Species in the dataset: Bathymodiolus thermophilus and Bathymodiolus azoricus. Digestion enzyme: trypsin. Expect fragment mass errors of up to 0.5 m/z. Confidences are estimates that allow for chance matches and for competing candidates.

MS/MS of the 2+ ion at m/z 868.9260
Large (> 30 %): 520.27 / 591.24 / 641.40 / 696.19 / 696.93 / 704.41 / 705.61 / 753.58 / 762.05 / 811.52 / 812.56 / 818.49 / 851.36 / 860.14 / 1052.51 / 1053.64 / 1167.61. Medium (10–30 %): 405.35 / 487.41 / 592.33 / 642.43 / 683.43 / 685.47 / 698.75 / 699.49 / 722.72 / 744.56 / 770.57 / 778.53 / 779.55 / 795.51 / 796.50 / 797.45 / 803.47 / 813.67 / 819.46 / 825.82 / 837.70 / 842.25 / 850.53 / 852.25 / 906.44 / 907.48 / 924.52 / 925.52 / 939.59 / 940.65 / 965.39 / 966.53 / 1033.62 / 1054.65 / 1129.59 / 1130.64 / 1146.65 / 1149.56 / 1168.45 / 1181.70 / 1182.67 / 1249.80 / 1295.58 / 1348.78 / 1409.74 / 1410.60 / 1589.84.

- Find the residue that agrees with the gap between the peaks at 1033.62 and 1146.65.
  Peak-to-peak difference 113.03; matches leucine or isoleucine (L/I), residue mass 113.08.

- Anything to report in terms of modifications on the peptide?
  No modifications to list.

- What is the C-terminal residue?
  K, that is, lysine.

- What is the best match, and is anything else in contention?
  ITLNQDSFNLADNSGK (confidence 0.99)

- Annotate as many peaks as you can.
  405.35 -> y4, 520.27 -> y5, 591.24 -> y6, 592.33 -> y6 isotope, 685.47 -> b6, 704.41 -> y7, 744.56 -> a7, 762.05 -> y14++, 812.56 -> y15++, 818.49 -> y8, 819.46 -> y8 isotope, 860.14 -> parent-H2O++, 965.39 -> y9, 966.53 -> y9 isotope, 1033.62 -> b9, 1052.51 -> y10, 1053.64 -> y10 isotope, 1129.59 -> b10-NH3, 1130.64 -> b10-NH3 isotope, 1146.65 -> b10, 1149.56 -> y11-H2O, 1167.61 -> y11, 1168.45 -> y11 isotope, 1295.58 -> y12, 1409.74 -> y13, 1410.60 -> y13 isotope